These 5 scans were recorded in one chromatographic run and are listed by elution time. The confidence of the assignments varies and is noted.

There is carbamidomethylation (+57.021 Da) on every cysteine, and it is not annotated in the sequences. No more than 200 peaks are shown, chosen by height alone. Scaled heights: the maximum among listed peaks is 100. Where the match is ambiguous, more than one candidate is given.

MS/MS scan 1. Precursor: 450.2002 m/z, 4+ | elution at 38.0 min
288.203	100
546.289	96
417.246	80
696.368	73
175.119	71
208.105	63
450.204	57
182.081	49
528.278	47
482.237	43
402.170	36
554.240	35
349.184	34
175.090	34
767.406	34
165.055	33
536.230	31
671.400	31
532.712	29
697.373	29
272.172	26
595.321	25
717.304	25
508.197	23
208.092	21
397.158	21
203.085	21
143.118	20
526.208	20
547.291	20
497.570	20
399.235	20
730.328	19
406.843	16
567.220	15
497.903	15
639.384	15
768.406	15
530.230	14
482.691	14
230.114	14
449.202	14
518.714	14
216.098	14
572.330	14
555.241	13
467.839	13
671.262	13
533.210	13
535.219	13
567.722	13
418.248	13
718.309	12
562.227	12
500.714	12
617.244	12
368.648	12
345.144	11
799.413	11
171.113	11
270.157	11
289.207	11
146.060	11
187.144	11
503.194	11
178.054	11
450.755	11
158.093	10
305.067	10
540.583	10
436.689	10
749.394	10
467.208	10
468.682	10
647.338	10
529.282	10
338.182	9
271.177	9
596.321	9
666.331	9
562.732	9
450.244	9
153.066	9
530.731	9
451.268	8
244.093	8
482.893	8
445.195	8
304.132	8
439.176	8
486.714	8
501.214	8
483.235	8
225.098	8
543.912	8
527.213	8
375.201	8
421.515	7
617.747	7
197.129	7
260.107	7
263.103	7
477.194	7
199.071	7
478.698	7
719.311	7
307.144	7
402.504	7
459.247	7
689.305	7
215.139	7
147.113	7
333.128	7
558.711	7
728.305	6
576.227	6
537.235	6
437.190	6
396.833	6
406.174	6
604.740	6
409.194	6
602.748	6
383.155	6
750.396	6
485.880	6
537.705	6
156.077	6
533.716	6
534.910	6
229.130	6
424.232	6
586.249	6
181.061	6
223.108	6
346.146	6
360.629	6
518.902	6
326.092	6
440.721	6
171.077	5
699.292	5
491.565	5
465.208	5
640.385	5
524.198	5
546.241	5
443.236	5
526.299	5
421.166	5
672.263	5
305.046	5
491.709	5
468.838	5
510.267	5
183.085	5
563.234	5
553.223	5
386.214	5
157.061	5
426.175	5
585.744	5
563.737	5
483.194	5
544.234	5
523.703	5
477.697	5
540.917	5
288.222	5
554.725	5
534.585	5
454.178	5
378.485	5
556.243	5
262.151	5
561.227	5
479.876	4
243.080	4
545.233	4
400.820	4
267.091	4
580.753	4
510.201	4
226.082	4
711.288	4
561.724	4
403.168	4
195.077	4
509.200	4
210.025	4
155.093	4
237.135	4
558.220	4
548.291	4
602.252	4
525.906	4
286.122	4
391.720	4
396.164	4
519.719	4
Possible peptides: no confident match

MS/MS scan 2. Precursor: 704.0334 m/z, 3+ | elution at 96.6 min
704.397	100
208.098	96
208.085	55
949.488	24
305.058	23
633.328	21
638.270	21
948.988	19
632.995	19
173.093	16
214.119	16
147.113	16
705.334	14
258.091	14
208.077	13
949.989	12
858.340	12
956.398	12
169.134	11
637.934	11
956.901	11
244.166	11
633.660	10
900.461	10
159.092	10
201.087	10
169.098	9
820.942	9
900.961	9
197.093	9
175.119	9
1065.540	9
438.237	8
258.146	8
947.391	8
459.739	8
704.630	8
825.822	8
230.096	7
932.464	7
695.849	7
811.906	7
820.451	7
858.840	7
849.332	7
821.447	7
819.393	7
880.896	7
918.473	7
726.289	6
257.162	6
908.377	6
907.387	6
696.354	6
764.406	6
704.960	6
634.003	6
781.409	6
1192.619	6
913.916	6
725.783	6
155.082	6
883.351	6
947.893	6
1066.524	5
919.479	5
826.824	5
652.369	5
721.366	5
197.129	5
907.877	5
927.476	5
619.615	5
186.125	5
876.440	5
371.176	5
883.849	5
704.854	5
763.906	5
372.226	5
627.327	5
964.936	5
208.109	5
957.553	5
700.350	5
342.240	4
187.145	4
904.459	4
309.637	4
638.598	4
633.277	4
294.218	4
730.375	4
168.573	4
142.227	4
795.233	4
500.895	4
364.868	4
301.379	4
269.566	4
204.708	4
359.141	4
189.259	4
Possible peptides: none found

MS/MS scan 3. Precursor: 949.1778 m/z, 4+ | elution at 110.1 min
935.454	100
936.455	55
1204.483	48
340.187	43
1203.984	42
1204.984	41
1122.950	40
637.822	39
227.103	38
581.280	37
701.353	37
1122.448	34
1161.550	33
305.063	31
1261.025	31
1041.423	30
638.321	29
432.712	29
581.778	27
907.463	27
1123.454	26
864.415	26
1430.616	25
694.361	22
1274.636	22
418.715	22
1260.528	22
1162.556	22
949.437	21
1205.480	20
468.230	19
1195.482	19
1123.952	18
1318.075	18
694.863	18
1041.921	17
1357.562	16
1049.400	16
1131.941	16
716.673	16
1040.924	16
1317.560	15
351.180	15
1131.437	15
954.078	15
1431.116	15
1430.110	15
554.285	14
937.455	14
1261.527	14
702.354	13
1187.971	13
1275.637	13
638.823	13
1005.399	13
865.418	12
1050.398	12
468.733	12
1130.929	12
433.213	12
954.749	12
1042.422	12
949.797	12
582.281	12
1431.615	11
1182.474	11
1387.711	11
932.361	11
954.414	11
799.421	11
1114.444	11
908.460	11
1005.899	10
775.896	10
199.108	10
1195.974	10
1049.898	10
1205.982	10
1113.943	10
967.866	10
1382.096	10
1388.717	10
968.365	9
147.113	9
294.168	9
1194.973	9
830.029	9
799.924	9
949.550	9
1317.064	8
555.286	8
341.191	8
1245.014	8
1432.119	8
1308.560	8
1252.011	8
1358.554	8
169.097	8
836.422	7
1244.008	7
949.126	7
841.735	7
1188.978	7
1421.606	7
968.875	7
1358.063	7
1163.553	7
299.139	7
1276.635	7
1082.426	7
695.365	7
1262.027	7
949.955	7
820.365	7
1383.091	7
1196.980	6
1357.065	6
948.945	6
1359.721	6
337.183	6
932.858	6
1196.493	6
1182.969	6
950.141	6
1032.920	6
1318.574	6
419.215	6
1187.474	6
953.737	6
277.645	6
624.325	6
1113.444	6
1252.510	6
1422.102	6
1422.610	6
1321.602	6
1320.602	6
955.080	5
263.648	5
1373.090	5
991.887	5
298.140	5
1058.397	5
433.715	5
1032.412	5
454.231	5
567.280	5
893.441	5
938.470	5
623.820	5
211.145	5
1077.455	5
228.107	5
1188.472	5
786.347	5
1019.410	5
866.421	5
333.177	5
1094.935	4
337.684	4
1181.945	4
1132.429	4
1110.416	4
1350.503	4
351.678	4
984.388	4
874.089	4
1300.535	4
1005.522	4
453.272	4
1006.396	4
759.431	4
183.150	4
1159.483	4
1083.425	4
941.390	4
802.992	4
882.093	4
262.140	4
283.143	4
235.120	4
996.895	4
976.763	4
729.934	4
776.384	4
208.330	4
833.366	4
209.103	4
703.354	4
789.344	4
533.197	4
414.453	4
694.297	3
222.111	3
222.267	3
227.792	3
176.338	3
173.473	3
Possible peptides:
1. RHPYFYAPELLYYAEQYNEILTQCCAEADK plus a potassium ion in place of a proton (+37.956 Da), site not determined [strong]
Assigned peaks: 147.113 = y1; 169.097 = int(AP); 199.108 = int(PE-CO); 227.103 = int(PE); 228.107 = int(PE) isotope; 235.120 = int(HP); 262.140 = y2; 277.645 = b4++; 294.168 = b2; 298.140 = int(APE); 333.177 = y3; 340.187 = int(PEL); 341.191 = int(PEL) isotope; 351.180 = b5++; 351.678 = b5++ isotope; 432.712 = b6++; 433.213 = b6++ isotope; 433.715 = b6++ 2nd isotope; 453.272 = int(PELL); 468.230 = b7++; 468.733 = b7++ isotope; 554.285 = b4; 555.286 = b4 isotope; 581.280 = b9++; 581.778 = b9++ isotope; 582.281 = b9++ 2nd isotope; 637.822 = b10++; 638.321 = b10++ isotope; 638.823 = b10++ 2nd isotope; 694.361 = b11++; 694.863 = b11++ isotope; 695.365 = b11++ 2nd isotope; 701.353 = b5; 702.354 = b5 isotope; 703.354 = b5 2nd isotope; 775.896 = b12++; 786.347 = b18+++; 836.422 = a6; 864.415 = b6; 865.418 = b6 isotope; 866.421 = b6 2nd isotope; 907.463 = a7; 908.460 = a7 isotope; 935.454 = b7; 936.455 = b7 isotope; 937.455 = b7 2nd isotope; 996.895 = y16-NH3++; 1005.399 = y16++; 1005.899 = y16++ isotope; 1006.396 = y16++ 2nd isotope; 1032.412 = y17-NH3++; 1032.920 = y17-NH3++ isotope; 1040.924 = y17++; 1041.423 = y17++ isotope; 1041.921 = y17++ 2nd isotope; 1042.422 = y17++ 3rd isotope; 1082.426 = y9; 1083.425 = y9 isotope; 1113.444 = y18-H2O++; 1113.943 = y18-NH3++; 1114.444 = y18-NH3++ isotope; 1122.448 = y18++; 1122.950 = y18++ isotope; 1123.454 = y18++ 2nd isotope; 1123.952 = y18++ 3rd isotope; 1161.550 = b9; 1162.556 = b9 isotope; 1163.553 = b9 2nd isotope; 1194.973 = y19-H2O++; 1195.482 = y19-NH3++; 1195.974 = y19-NH3++ isotope; 1203.984 = y19++; 1204.483 = y19++ isotope; 1204.984 = y19++ 2nd isotope; 1205.480 = y19++ 3rd isotope; 1252.011 = y20-NH3++; 1252.510 = y20-NH3++ isotope; 1260.528 = y20++; 1261.025 = y20++ isotope; 1261.527 = y20++ 2nd isotope; 1262.027 = y20++ 3rd isotope; 1274.636 = b10; 1275.637 = b10 isotope; 1276.635 = b10 2nd isotope; 1308.560 = y21-NH3++; 1317.064 = y21++; 1317.560 = y21++ isotope; 1359.721 = a11; 1373.090 = y22-NH3++; 1387.711 = b11; 1388.717 = b11 isotope; 1421.606 = y23-NH3++; 1422.102 = y23-NH3++ isotope; 1422.610 = y23-NH3++ 2nd isotope; 1430.110 = y23++; 1430.616 = y23++ isotope; 1431.116 = y23++ 2nd isotope; 1431.615 = y23++ 3rd isotope

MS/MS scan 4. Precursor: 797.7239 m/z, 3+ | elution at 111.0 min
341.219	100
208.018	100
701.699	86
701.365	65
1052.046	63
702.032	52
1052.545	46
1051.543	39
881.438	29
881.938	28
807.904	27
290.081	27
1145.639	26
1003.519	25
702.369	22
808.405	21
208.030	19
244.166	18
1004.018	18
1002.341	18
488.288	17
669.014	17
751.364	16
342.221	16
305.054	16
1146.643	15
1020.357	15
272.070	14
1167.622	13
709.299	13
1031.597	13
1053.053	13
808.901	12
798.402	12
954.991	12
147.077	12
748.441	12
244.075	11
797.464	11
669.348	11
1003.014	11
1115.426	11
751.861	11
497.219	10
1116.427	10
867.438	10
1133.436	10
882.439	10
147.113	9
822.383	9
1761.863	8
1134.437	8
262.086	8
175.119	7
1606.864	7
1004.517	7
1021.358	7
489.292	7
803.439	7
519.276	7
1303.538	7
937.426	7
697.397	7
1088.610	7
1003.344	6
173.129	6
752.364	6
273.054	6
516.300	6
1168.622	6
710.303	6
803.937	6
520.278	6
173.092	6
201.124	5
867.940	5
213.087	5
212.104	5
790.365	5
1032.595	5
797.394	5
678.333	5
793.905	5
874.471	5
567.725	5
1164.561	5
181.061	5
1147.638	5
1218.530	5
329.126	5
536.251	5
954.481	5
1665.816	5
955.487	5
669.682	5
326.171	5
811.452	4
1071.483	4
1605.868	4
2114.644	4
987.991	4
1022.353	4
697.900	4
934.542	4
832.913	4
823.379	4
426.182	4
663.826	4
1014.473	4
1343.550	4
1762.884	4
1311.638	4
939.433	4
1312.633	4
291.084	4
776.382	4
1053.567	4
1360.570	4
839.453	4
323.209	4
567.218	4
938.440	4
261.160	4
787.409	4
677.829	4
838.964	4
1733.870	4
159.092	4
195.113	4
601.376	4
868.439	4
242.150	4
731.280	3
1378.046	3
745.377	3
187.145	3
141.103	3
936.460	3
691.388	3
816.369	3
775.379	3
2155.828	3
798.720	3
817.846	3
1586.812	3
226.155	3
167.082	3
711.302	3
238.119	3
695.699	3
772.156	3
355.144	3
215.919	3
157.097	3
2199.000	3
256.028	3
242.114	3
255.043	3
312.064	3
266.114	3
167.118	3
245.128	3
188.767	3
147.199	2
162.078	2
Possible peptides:
1. ECPPCAAPDLLGGPSVFIFPPK plus a sodium ion in place of a proton (+21.982 Da), site not determined [strong]
Assigned peaks: 147.113 = y1; 212.104 = int(GGP); 226.155 = y2-H2O; 242.114 = int(GPS); 244.166 = y2; 262.086 = a2; 272.070 = b2-H2O; 290.081 = b2; 291.084 = b2 isotope; 323.209 = y3-H2O; 329.126 = int(PCA); 341.219 = y3; 342.221 = y3 isotope; 355.144 = int(CPP); 426.182 = int(PPCA); 488.288 = y4; 489.292 = y4 isotope; 497.219 = int(PPCAA); 516.300 = y9++; 601.376 = y5; 669.014 = y19+++; 669.348 = y19+++ isotope; 669.682 = y19+++ 2nd isotope; 701.365 = y20+++; 701.699 = y20+++ isotope; 702.032 = y20+++ 2nd isotope; 702.369 = y20+++ 3rd isotope; 748.441 = y6; 803.439 = y15++; 803.937 = y15++ isotope; 838.964 = y16++; 874.471 = y17++; 934.542 = y8; 954.481 = y18++; 1002.341 = b9-H2O; 1003.014 = y19++; 1003.344 = b9-H2O isotope; 1003.519 = y19++ isotope; 1004.018 = y19++ 2nd isotope; 1004.517 = y19++ 3rd isotope; 1020.357 = b9; 1021.358 = b9 isotope; 1022.353 = b9 2nd isotope; 1031.597 = y9; 1032.595 = y9 isotope; 1051.543 = y20++; 1052.046 = y20++ isotope; 1052.545 = y20++ 2nd isotope; 1053.053 = y20++ 3rd isotope; 1088.610 = y10; 1115.426 = b10-H2O; 1116.427 = b10-H2O isotope; 1133.436 = b10; 1134.437 = b10 isotope; 1145.639 = y11; 1146.643 = y11 isotope; 1147.638 = y11 2nd isotope; 1303.538 = b12; 1360.570 = b13; 1605.868 = y15; 1606.864 = y15 isotope

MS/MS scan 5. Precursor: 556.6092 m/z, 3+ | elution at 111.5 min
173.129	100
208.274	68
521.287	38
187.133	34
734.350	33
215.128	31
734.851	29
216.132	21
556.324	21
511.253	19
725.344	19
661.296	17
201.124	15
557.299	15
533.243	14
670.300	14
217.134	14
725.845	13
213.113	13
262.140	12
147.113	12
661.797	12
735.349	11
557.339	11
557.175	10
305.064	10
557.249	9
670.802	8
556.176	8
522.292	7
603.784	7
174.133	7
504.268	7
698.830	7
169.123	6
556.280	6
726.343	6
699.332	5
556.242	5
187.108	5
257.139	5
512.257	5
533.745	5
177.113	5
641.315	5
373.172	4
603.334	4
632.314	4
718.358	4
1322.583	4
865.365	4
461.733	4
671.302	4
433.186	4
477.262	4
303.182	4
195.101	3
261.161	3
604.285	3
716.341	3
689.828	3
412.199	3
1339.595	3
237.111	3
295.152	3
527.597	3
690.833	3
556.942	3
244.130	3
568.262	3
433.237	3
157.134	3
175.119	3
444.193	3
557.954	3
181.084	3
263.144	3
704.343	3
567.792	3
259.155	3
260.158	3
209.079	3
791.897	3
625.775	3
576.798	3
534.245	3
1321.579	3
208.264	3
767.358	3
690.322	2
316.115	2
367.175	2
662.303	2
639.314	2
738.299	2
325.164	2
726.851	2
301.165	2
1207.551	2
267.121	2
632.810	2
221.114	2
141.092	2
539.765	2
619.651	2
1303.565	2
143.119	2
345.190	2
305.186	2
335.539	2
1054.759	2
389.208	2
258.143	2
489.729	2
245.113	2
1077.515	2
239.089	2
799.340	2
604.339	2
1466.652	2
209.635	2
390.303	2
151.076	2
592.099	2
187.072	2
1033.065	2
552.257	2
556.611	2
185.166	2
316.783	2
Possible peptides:
1. SLADELALVDVLEDK + a calcium ion in place of two protons (+37.947 Da) (site open) [strong]
Assigned peaks: 147.113 = y1; 173.129 = a2; 174.133 = a2 isotope; 201.124 = b2; 244.130 = y2-H2O; 245.113 = y2-NH3; 262.140 = y2; 263.144 = y2 isotope; 373.172 = y3-H2O; 504.268 = y4; 527.597 = y14+++; 556.611 = parent+++; 556.942 = parent+++ isotope; 603.334 = y5; 604.339 = y5 isotope; 632.314 = y11-H2O++; 632.810 = y11-H2O++ isotope; 641.315 = y11++; 689.828 = y12-H2O++; 698.830 = y12++; 699.332 = y12++ isotope; 718.358 = y6; 725.344 = y13-H2O++; 725.845 = y13-H2O++ isotope; 726.343 = y13-H2O++ 2nd isotope; 726.851 = y13-H2O++ 3rd isotope; 734.350 = y13++; 734.851 = y13++ isotope; 735.349 = y13++ 2nd isotope; 738.299 = b7

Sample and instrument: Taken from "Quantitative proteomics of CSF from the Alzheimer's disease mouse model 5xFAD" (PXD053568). Taxon: Mus musculus. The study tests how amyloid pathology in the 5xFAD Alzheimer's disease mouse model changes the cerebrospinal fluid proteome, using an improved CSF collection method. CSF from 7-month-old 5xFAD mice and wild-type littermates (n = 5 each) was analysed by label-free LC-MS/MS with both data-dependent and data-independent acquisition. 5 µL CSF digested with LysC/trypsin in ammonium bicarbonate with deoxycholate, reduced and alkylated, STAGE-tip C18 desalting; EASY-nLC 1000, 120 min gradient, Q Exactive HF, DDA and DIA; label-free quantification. Sample conditions: material: cerebrospinal fluid. Proteins were digested with trypsin. Spectra were recorded on Q Exactive HF using HCD fragmentation.